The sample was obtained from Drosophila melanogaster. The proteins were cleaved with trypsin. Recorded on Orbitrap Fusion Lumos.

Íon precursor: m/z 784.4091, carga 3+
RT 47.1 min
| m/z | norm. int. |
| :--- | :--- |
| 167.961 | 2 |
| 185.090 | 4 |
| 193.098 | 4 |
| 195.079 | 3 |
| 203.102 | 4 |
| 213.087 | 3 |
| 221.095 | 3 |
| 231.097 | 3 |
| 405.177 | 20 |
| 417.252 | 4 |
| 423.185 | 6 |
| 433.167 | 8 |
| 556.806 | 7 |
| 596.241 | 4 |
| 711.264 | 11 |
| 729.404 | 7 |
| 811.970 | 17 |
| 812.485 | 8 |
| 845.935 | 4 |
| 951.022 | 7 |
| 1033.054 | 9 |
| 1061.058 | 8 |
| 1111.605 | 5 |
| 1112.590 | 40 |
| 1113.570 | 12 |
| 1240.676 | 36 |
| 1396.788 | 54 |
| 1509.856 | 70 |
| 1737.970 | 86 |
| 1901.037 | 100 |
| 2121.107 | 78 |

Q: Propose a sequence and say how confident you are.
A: ETGYYDILGVKPNATPDELKK
Certainty: very strong

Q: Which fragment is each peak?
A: 203.102: a2; 213.087: b2-H2O; 231.097: b2; 433.167: b4-H2O; 556.806: y10++; 596.241: b5-H2O; 711.264: b6-H2O; 729.404: y6; 811.970: y15++; 951.022: y17++; 1061.058: y19++; 1111.605: y20++; 1112.590: y10; 1240.676: y11; 1396.788: y13; 1509.856: y14; 1737.970: y16; 1901.037: y17; 2121.107: y19

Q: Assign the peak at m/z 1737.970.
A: The signal at m/z 1737.970 corresponds to y16, namely the last 16 residues (DILGVKPNATPDELKK), charge 1+.